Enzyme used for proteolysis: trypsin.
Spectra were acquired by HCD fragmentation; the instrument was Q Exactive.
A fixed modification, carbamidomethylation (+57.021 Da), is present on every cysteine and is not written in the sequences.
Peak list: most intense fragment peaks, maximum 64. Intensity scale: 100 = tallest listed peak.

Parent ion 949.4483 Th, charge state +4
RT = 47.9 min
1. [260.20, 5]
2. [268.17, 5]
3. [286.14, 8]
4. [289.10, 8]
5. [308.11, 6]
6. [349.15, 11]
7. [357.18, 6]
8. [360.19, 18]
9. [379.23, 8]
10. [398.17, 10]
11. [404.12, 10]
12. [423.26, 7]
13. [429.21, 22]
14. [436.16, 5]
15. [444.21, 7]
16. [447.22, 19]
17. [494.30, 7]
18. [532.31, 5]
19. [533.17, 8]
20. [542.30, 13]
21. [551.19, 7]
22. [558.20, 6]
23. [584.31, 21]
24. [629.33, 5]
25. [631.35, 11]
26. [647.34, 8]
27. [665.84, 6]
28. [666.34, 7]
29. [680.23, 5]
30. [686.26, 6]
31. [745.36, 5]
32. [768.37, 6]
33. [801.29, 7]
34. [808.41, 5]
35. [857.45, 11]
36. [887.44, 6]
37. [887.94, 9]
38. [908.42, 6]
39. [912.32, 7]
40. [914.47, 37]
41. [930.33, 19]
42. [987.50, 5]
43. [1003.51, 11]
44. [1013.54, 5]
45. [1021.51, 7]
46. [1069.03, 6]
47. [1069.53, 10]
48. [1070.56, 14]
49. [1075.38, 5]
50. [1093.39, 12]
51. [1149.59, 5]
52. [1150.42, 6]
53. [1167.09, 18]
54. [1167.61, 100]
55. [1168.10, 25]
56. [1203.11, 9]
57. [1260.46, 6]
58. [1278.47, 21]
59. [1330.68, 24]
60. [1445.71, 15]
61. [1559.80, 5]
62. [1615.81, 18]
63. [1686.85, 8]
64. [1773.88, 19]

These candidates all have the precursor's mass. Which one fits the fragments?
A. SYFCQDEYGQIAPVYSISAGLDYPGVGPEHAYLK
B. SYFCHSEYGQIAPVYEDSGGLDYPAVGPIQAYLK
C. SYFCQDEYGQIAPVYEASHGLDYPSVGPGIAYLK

Chosen: A (SYFCQDEYGQIAPVYSISAGLDYPGVGPEHAYLK). How many b and y ions does each candidate match? 29 for A, 5 for B and 14 for C.

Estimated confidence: 99%
Annotated peaks: [(260.20, "y(2)"), (268.17, "APV internal"), (286.14, "GLD internal"), (289.10, "CQ internal"), (308.11, "FC internal"), (349.15, "YGQ internal"), (357.18, "AGLD internal"), (360.19, "PVY internal"), (398.17, "b(3)"), (404.12, "CQD internal"), (423.26, "y(3)"), (436.16, "FCQ internal"), (447.22, "PVYS internal"), (494.30, "y(4)"), (533.17, "CQDE internal"), (551.19, "FCQD internal"), (558.20, "b(4)"), (584.31, "y(11)²⁺"), (631.35, "y(5)"), (647.34, "PVYSIS internal"), (665.84, "y(12)²⁺"), (666.34, "y(12)²⁺ iso1"), (686.26, "b(5)"), (801.29, "b(6)"), (808.41, "y(15)²⁺"), (857.45, "y(7)"), (887.44, "y(17)²⁺"), (887.94, "y(17)²⁺ iso1"), (912.32, "b(7)-H2O"), (914.47, "y(8)"), (930.33, "b(7)"), (987.50, "y(19)²⁺"), (1013.54, "y(9)"), (1069.03, "y(20)²⁺"), (1069.53, "y(20)²⁺ iso1"), (1070.56, "y(10)"), (1075.38, "b(8)-H2O"), (1093.39, "b(8)"), (1149.59, "y(11)-H2O"), (1150.42, "b(9)"), (1167.09, "y(22)²⁺"), (1167.61, "y(11)"), (1260.46, "b(10)-H2O"), (1278.47, "b(10)"), (1330.68, "y(12)"), (1445.71, "y(13)"), (1615.81, "y(15)"), (1686.85, "y(16)"), (1773.88, "y(17)")]